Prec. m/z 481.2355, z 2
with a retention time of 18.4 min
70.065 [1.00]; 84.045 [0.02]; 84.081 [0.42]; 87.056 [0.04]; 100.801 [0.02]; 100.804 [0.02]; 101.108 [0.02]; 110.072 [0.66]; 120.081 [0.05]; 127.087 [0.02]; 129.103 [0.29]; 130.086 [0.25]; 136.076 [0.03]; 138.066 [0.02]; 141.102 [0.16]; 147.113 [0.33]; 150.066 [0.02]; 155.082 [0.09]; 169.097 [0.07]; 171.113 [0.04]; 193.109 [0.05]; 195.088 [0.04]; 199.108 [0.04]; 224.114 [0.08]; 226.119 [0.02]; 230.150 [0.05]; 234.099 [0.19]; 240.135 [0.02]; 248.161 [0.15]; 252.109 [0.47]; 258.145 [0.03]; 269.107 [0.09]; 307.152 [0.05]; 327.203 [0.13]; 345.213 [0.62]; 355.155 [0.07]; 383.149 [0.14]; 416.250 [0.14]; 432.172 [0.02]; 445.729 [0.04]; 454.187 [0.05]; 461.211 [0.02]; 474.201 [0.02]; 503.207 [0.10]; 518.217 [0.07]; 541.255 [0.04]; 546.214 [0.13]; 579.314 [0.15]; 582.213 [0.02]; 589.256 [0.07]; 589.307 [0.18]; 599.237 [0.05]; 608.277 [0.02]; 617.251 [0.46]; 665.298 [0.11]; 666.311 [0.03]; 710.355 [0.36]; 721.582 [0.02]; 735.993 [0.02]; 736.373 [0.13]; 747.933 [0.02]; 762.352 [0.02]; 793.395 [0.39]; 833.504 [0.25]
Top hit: GGHMYAPTK
How sure: 0.90
Modifications: none
Precursor mass error: +8.0 ppm
Cleavages seen: 6 of 8
Marked peaks:
imm(P): 70.065
imm(H): 110.072
y3: 345.213
b3: 252.109
b6: 617.251
imm(K-NH3): 84.081
y6: 710.355
y1: 147.113
y1-H2O: 129.103
y1-NH3: 130.086
b3-H2O: 234.099
y2: 248.161
y5: 579.314
y4: 416.250
b4: 383.149
y3-H2O: 327.203
b5: 546.214
internal HMYA: 503.207
internal HM: 269.107
a3: 224.114
a6: 589.256
a5: 518.217
a4: 355.155
b6-H2O: 599.237
y2-H2O: 230.150
internal PT-CO: 171.113
internal GH: 195.088
internal PT: 199.108
a2: 87.056
imm(Y): 136.076
internal HMY: 432.172
imm(K): 101.108
Likely interfering peptide: APGFGDNRK, 2+, precursor 481.25. Ions: b2 169.097, b3 226.119, y5 589.307, y6 736.373, y7 793.395

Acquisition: Species sampled: Schistosoma mansoni. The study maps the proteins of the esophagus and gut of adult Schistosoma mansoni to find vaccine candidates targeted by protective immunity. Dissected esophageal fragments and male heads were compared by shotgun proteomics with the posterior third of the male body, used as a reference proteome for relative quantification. Sample details: material: esophageal fragment; time: adult, 45 days after mouse infection. The peptides result from digestion with trypsin.